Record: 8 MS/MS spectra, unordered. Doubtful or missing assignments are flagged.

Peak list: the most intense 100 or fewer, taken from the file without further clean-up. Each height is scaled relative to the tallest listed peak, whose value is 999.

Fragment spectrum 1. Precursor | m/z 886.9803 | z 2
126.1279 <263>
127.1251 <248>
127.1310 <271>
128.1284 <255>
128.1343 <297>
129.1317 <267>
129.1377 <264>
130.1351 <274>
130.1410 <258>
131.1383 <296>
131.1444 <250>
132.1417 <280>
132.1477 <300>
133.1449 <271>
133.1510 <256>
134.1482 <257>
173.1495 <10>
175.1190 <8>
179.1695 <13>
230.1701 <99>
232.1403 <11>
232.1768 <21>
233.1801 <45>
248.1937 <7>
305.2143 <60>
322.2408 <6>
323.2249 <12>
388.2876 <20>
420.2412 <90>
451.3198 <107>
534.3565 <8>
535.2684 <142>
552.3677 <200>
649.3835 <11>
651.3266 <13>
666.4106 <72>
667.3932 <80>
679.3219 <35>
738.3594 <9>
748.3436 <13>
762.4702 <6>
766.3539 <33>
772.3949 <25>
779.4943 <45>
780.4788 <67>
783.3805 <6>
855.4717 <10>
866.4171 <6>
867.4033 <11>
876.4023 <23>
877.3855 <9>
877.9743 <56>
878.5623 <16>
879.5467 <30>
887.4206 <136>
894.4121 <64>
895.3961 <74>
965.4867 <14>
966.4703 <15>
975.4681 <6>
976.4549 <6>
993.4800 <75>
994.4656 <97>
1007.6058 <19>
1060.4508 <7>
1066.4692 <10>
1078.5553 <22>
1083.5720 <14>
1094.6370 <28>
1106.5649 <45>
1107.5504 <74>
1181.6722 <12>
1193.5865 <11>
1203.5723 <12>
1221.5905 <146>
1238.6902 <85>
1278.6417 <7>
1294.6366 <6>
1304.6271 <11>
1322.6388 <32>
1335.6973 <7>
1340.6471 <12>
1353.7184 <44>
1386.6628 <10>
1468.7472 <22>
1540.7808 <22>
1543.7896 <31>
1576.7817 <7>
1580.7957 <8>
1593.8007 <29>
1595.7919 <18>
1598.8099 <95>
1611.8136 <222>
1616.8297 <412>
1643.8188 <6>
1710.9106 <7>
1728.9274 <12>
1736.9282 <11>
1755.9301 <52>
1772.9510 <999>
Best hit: (+304.21)-DDGSSQVIN(+0.98)TK(+304.21) - good
Molecular formula: C62[13C]14H127N15[15N]4O28
Calculated mass: 1771.9449 Da
Matched intensity: 79%
Protein: Dihydrolipoyl dehydrogenase (DLD, A0A9F5JBR0)
Fragment annotation: 126.1279 [reporter ion], 127.1251 [reporter ion], 127.1310 [reporter ion], 128.1284 [reporter ion], 128.1343 [reporter ion], 129.1317 [reporter ion], 129.1377 [reporter ion], 130.1351 [reporter ion], 130.1410 [reporter ion], 131.1383 [reporter ion], 131.1444 [reporter ion], 132.1417 [reporter ion], 132.1477 [reporter ion], 133.1449 [reporter ion], 133.1510 [reporter ion], 134.1482 [reporter ion], 305.2143 [whole tag], 420.2412 [b1], 451.3198 [y1], 534.3565 [y2-H2O], 535.2684 [b2], 552.3677 [y2], 649.3835 [y3-H2O], 651.3266 [a4], 667.3932 [y3], 679.3219 [b4], 738.3594 [a5], 748.3436 [b5-H2O], 762.4702 [y4-H2O], 766.3539 [b5], 780.4788 [y4], 866.4171 [a6], 876.4023 [b6-H2O], 877.3855 [b6-NH3], 877.9743 [p-H2O++], 879.5467 [y5], 894.4121 [b6], 965.4867 [a7], 975.4681 [b7-H2O], 976.4549 [b7-NH3], 993.4800 [b7], 1007.6058 [y6], 1094.6370 [y7], 1106.5649 [b8], 1181.6722 [y8], 1203.5723 [b9-H2O], 1221.5905 [b9], 1238.6902 [y9], 1294.6366 [a10], 1304.6271 [b10-H2O], 1322.6388 [b10], 1335.6973 [y10-H2O], 1353.7184 [y10], 1772.9510 [p]

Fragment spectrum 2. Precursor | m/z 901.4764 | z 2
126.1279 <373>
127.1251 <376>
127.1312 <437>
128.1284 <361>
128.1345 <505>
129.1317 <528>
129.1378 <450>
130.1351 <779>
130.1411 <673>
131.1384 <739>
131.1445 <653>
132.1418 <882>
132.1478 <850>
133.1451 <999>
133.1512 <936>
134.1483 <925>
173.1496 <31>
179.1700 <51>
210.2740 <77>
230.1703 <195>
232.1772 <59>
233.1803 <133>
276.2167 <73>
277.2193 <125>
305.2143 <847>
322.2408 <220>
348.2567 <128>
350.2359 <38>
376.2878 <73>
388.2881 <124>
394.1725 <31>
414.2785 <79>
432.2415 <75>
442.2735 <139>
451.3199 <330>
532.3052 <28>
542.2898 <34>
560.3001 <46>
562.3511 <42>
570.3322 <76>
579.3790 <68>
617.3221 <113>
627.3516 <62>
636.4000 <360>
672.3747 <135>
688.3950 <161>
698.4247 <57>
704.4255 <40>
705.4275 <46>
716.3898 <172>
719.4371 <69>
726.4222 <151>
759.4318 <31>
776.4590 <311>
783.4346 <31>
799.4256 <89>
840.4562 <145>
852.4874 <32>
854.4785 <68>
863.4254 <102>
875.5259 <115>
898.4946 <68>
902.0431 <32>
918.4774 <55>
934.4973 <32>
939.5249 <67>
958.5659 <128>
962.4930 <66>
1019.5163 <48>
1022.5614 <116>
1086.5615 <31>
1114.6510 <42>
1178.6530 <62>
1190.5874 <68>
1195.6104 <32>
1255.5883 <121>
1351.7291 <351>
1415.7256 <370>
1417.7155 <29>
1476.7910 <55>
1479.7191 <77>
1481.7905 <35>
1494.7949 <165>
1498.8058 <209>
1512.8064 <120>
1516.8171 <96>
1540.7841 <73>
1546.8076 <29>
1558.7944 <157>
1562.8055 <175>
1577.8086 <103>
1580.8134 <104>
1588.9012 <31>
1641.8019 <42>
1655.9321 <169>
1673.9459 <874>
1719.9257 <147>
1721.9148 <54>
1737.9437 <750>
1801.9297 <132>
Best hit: GEVYPFGIVGM(+15.99)ANK(+304.21) - speculative
Fragment annotation: 126.1279 [reporter ion], 127.1251 [reporter ion], 127.1312 [reporter ion], 128.1284 [reporter ion], 128.1345 [reporter ion], 129.1317 [reporter ion], 129.1378 [reporter ion], 130.1351 [reporter ion], 130.1411 [reporter ion], 131.1384 [reporter ion], 131.1445 [reporter ion], 132.1418 [reporter ion], 132.1478 [reporter ion], 133.1451 [reporter ion], 133.1512 [reporter ion], 134.1483 [reporter ion], 305.2143 [whole tag], 451.3199 [y1], 636.4000 [y3], 719.4371 [y4-CH4SO], 776.4590 [y5-CH4SO], 783.4346 [y4], 840.4562 [y5], 863.4254 [b8], 875.5259 [y6-CH4SO], 934.4973 [a9], 939.5249 [y6], 962.4930 [b9], 1019.5163 [b10], 1516.8171 [y11]

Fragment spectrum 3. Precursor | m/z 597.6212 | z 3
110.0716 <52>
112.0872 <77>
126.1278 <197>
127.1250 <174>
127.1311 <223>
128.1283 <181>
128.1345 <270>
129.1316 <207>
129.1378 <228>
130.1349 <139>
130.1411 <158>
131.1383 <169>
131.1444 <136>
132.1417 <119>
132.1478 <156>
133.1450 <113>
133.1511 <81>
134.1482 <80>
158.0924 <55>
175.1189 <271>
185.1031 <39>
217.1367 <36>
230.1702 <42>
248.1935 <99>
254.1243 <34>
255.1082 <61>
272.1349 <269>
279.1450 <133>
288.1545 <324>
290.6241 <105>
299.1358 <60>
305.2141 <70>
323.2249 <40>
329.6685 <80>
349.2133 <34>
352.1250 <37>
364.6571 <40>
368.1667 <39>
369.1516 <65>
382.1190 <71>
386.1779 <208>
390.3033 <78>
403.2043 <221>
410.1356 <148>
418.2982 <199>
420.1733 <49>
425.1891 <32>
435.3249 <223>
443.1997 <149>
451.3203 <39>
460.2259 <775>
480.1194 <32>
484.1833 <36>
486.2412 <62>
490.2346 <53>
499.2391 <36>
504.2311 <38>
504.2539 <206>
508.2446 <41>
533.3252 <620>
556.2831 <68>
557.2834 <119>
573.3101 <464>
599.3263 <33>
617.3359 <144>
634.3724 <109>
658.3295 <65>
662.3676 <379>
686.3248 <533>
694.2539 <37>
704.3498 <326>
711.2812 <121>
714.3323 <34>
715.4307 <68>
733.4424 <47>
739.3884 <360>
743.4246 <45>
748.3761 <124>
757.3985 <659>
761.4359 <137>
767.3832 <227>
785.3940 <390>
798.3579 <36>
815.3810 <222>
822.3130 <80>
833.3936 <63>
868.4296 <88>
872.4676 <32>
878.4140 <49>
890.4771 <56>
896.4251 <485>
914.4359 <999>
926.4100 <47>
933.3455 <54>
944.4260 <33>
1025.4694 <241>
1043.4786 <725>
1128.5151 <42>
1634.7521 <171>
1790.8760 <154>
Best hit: (+304.21)-IDEVEEMLTNNR, carrying an aluminium ion in place of three protons (+23.958 Da) at an undetermined site - good
Protein: NADH dehydrogenase [ubiquinone] iron-sulfur protein 2, mitochondrial (NDUFS2, A0A9F2KV97)
Fragment annotation: 112.0872 [imm(R-NH3)], 126.1278 [reporter ion], 127.1250 [reporter ion], 127.1311 [reporter ion], 128.1283 [reporter ion], 128.1345 [reporter ion], 129.1316 [reporter ion], 129.1378 [reporter ion], 130.1349 [reporter ion], 130.1411 [reporter ion], 131.1383 [reporter ion], 131.1444 [reporter ion], 132.1417 [reporter ion], 132.1478 [reporter ion], 133.1450 [reporter ion], 133.1511 [reporter ion], 134.1482 [reporter ion], 158.0924 [y1-NH3], 175.1189 [y1], 272.1349 [y2-NH3], 305.2141 [whole tag], 386.1779 [y3-NH3], 390.3033 [a1], 403.2043 [y3], 418.2982 [b1], 486.2412 [y4-H2O], 504.2539 [y4], 557.2834 [b2], 599.3263 [y5-H2O], 617.3359 [y5], 658.3295 [a3], 686.3248 [b3], 748.3761 [y6], 757.3985 [a4], 767.3832 [b4-H2O], 785.3940 [b4], 896.4251 [b5-H2O], 914.4359 [b5], 1025.4694 [b6-H2O], 1043.4786 [b6]

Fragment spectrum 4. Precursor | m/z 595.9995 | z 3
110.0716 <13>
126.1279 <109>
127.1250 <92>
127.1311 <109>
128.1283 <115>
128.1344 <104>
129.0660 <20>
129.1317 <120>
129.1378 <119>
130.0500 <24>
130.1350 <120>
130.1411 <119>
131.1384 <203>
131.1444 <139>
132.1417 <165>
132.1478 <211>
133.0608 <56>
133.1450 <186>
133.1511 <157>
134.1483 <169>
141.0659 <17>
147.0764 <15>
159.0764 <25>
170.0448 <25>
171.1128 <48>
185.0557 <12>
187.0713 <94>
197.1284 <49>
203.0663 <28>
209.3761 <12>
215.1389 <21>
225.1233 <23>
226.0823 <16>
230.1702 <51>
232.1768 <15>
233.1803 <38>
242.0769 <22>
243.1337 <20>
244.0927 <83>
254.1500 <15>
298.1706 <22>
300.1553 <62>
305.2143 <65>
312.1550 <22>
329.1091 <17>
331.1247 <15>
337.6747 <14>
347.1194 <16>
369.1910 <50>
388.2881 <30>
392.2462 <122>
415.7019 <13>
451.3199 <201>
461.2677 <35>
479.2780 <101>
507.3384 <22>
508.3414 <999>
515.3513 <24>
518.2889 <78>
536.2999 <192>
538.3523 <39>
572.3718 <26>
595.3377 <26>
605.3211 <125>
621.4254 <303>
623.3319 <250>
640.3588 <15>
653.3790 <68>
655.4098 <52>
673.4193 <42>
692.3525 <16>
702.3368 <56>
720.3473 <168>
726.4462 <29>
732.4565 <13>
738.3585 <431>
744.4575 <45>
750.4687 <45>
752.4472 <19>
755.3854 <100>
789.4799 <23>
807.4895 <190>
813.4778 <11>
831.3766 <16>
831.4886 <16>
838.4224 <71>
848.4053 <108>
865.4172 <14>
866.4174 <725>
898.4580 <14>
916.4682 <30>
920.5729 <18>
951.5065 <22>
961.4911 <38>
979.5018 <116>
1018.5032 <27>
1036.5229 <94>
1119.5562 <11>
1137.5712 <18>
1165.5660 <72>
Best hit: (+304.21)-SSGSDQLGELGK(+304.21) - firm
Molecular formula: C63[13C]14H130N16[15N]4O27
Calculated mass: 1784.9765 Da
Matched intensity: 86%
Protein: ATPase inhibitor, mitochondrial (ATP5IF1, A0A9F2WHK7)
Fragment annotation: 126.1279 [reporter ion], 127.1250 [reporter ion], 127.1311 [reporter ion], 128.1283 [reporter ion], 128.1344 [reporter ion], 129.1317 [reporter ion], 129.1378 [reporter ion], 130.1350 [reporter ion], 130.1411 [reporter ion], 131.1384 [reporter ion], 131.1444 [reporter ion], 132.1417 [reporter ion], 132.1478 [reporter ion], 133.1450 [reporter ion], 133.1511 [reporter ion], 134.1483 [reporter ion], 159.0764 [int. GE-CO], 171.1128 [int. LG], 185.0557 [int. SD-H2O], 187.0713 [int. GE], 203.0663 [int. SD], 215.1389 [int. EL-CO], 225.1233 [int. EL-H2O], 243.1337 [int. EL], 244.0927 [int. DQ], 300.1553 [int. LGE], 305.2143 [whole tag], 331.1247 [int. SDQ], 347.1194 [int. SGSD], 392.2462 [b1], 451.3199 [y1], 461.2677 [b2-H2O], 479.2780 [b2], 508.3414 [y2], 518.2889 [b3-H2O], 536.2999 [b3], 595.3377 [a4], 605.3211 [b4-H2O], 621.4254 [y3], 623.3319 [b4], 720.3473 [b5-H2O], 732.4565 [y4-H2O], 738.3585 [b5], 750.4687 [y4], 789.4799 [y5-H2O], 807.4895 [y5], 838.4224 [a6], 848.4053 [b6-H2O], 866.4174 [b6], 920.5729 [y6], 951.5065 [a7], 961.4911 [b7-H2O], 979.5018 [b7], 1018.5032 [b8-H2O], 1036.5229 [b8], 1137.5712 [a9], 1165.5660 [b9]

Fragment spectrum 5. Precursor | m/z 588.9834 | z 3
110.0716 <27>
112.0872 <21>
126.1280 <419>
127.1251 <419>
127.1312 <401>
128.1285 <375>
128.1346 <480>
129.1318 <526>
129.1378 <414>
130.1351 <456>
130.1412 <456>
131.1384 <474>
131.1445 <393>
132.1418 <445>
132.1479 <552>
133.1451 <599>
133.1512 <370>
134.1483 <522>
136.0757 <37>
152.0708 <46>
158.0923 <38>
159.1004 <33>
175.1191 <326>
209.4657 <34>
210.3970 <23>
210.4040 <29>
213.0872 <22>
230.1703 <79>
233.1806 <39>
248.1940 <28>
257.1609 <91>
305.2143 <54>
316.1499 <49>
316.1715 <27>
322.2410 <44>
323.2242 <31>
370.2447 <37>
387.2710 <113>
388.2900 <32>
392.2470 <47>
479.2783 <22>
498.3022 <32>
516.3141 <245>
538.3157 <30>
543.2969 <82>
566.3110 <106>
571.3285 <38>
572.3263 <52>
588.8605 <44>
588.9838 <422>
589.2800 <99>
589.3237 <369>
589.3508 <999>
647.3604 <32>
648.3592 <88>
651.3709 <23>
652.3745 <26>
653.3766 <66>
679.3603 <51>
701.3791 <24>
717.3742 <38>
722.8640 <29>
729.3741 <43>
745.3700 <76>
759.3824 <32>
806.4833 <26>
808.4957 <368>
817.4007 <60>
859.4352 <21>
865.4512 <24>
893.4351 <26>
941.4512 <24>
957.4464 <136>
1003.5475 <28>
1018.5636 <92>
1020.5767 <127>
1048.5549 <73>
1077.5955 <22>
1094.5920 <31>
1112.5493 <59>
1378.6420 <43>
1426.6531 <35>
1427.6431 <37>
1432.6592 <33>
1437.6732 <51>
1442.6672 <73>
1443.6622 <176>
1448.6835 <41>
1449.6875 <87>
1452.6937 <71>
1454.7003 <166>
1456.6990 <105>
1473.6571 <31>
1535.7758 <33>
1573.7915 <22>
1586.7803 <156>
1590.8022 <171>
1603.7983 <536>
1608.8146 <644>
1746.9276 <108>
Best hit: no reliable match

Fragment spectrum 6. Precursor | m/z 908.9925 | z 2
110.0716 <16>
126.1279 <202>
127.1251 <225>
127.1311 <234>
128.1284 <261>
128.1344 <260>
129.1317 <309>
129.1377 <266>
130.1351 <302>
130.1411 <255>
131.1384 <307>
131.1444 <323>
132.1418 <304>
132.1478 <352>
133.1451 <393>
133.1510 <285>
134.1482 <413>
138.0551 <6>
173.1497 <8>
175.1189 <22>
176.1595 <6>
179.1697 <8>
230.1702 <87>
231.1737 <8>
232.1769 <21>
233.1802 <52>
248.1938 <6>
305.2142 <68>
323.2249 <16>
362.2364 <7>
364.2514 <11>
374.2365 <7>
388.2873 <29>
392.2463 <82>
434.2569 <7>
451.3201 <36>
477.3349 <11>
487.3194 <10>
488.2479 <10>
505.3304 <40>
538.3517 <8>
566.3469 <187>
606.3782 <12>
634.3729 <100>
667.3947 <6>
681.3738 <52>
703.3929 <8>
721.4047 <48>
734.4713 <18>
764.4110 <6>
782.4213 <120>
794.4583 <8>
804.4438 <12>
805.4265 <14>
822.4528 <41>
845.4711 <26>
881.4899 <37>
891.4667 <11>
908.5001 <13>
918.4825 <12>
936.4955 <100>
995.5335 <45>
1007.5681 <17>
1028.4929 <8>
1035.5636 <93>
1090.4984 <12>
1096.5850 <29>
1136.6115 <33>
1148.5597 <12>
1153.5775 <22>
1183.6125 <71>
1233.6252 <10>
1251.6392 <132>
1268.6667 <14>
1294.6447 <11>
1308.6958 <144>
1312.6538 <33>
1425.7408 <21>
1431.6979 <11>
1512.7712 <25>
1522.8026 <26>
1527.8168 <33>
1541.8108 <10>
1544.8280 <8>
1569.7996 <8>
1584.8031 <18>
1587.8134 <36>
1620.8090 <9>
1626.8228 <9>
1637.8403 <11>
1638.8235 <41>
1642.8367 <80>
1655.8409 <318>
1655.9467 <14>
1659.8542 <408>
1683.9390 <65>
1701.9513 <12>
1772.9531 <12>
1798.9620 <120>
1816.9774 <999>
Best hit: (+304.21)-SLESTNVTDK(+304.21)D - firm
Molecular formula: C64[13C]14H131N15[15N]4O29
Calculated mass: 1815.9711 Da
Matched intensity: 80%
Protein: Cysteine and glycine-rich protein 3 (CSRP3, A0A9F2W7M5)
Fragment annotation: 126.1279 [reporter ion], 127.1251 [reporter ion], 127.1311 [reporter ion], 128.1284 [reporter ion], 128.1344 [reporter ion], 129.1317 [reporter ion], 129.1377 [reporter ion], 130.1351 [reporter ion], 130.1411 [reporter ion], 131.1384 [reporter ion], 131.1444 [reporter ion], 132.1418 [reporter ion], 132.1478 [reporter ion], 133.1451 [reporter ion], 133.1510 [reporter ion], 134.1482 [reporter ion], 305.2142 [whole tag], 364.2514 [a1], 392.2463 [b1], 477.3349 [a2], 487.3194 [b2-H2O], 505.3304 [b2], 566.3469 [y2], 606.3782 [a3], 634.3729 [b3], 681.3738 [y3], 703.3929 [b4-H2O], 721.4047 [b4], 764.4110 [y4-H2O], 782.4213 [y4], 794.4583 [a5], 804.4438 [b5-H2O], 822.4528 [b5], 881.4899 [y5], 908.5001 [a6], 918.4825 [b6-H2O], 936.4955 [b6], 995.5335 [y6], 1007.5681 [a7], 1035.5636 [b7], 1096.5850 [y7], 1136.6115 [b8], 1183.6125 [y8], 1233.6252 [b9-H2O], 1251.6392 [b9], 1294.6447 [y9-H2O], 1312.6538 [y9], 1425.7408 [y10], 1655.9467 [a10], 1683.9390 [b10], 1816.9774 [p]

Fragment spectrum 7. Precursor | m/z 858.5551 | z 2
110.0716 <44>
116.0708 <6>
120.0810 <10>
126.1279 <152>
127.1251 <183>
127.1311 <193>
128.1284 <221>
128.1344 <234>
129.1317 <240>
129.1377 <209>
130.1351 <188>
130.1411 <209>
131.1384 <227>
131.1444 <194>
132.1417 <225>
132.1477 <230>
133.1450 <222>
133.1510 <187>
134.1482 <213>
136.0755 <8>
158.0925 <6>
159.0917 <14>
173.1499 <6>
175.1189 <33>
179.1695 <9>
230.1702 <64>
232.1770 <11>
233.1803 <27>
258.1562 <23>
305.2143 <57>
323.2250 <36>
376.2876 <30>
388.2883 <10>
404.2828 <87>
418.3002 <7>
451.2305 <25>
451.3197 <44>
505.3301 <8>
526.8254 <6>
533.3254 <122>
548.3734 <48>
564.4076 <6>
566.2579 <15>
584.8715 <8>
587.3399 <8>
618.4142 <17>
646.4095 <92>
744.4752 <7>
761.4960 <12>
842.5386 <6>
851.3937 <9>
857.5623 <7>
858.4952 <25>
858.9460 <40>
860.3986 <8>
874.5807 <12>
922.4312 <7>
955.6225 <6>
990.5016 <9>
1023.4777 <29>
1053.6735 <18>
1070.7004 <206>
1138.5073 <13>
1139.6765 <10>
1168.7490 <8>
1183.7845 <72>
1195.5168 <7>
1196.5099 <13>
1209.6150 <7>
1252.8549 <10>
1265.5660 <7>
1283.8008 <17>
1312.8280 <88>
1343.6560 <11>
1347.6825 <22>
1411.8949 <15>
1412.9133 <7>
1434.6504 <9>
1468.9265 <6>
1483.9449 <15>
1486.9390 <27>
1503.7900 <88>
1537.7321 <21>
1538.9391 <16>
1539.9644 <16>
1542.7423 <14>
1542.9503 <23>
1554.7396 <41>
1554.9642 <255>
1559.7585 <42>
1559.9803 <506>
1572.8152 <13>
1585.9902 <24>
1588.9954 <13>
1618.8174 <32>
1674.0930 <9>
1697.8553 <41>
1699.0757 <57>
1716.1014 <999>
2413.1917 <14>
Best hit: (+304.21)-VEIPVLGRPK(+304.21) - firm
Molecular formula: C67[13C]14H140N16[15N]4O19
Calculated mass: 1715.0955 Da
Matched intensity: 73%
Protein: Titin (TTN, A0A9F5I8Y1)
Fragment annotation: 126.1279 [reporter ion], 127.1251 [reporter ion], 127.1311 [reporter ion], 128.1284 [reporter ion], 128.1344 [reporter ion], 129.1317 [reporter ion], 129.1377 [reporter ion], 130.1351 [reporter ion], 130.1411 [reporter ion], 131.1384 [reporter ion], 131.1444 [reporter ion], 132.1417 [reporter ion], 132.1477 [reporter ion], 133.1450 [reporter ion], 133.1510 [reporter ion], 134.1482 [reporter ion], 305.2143 [whole tag], 376.2876 [a1], 404.2828 [b1], 451.3197 [y1], 505.3301 [a2], 533.3254 [b2], 548.3734 [y2], 584.8715 [b8++], 618.4142 [a3], 646.4095 [b3], 744.4752 [y4-NH3], 761.4960 [y4], 842.5386 [b5], 874.5807 [y5], 955.6225 [b6], 1053.6735 [y7-NH3], 1070.7004 [y7], 1183.7845 [y8], 1312.8280 [y9], 1716.1014 [p]

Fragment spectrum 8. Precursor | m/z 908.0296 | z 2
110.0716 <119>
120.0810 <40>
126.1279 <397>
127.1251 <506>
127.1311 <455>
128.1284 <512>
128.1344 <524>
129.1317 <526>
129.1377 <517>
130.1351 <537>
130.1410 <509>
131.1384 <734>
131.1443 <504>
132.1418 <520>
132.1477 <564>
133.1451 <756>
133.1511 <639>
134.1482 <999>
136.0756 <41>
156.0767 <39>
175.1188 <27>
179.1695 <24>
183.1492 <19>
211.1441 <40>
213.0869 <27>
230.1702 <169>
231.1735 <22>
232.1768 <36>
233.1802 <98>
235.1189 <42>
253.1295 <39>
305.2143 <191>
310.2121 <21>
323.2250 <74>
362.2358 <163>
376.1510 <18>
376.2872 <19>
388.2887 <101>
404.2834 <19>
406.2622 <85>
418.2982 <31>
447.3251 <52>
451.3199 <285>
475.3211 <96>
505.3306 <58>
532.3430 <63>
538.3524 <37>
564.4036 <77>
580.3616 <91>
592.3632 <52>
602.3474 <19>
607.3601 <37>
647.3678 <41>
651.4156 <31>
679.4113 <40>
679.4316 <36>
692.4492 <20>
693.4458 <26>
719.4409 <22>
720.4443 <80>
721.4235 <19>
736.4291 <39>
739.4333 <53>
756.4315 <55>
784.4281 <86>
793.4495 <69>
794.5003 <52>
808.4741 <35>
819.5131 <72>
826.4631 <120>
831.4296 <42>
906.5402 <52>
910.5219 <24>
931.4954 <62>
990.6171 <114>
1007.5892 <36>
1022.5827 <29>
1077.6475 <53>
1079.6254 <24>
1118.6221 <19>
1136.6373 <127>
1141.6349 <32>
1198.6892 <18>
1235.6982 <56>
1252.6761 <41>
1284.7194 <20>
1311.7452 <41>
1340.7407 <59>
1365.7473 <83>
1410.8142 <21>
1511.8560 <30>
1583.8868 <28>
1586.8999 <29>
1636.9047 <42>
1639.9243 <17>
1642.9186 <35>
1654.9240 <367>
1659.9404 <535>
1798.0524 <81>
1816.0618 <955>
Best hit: (+304.21)-GIGFGGLTQ(+0.98)VEK(+304.21) - firm
Molecular formula: C70[13C]14H137N15[15N]4O24
Calculated mass: 1814.0435 Da
Matched intensity: 69%
Protein: Cysteine and glycine-rich protein 3 (CSRP3, A0A9F2W7M5)
Fragment annotation: 120.0810 [imm(F)], 126.1279 [reporter ion], 127.1251 [reporter ion], 127.1311 [reporter ion], 128.1284 [reporter ion], 128.1344 [reporter ion], 129.1317 [reporter ion], 129.1377 [reporter ion], 130.1351 [reporter ion], 130.1410 [reporter ion], 131.1384 [reporter ion], 131.1443 [reporter ion], 132.1418 [reporter ion], 132.1477 [reporter ion], 133.1451 [reporter ion], 133.1511 [reporter ion], 134.1482 [reporter ion], 305.2143 [whole tag], 362.2358 [b1], 447.3251 [a2], 451.3199 [y1], 475.3211 [b2], 532.3430 [b3], 580.3616 [y2], 651.4156 [a4], 679.4113 [b4], 679.4316 [y3], 736.4291 [b5], 793.4495 [b6], 808.4741 [y4], 1007.5892 [b8], 1079.6254 [y7], 1118.6221 [b9-H2O], 1136.6373 [b9], 1235.6982 [b10], 1340.7407 [y10]

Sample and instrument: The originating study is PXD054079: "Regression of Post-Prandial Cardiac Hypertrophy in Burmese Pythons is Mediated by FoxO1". The sample was obtained from Python bivittatus. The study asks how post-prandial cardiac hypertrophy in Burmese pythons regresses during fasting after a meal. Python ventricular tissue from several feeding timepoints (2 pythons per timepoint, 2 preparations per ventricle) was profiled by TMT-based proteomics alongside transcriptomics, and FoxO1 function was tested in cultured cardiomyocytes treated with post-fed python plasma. Enzyme: trypsin. Which instrument? Q Exactive HF-X. Multiply charged fragments may be listed at their singly charged m/z, since the data were charge-deconvoluted.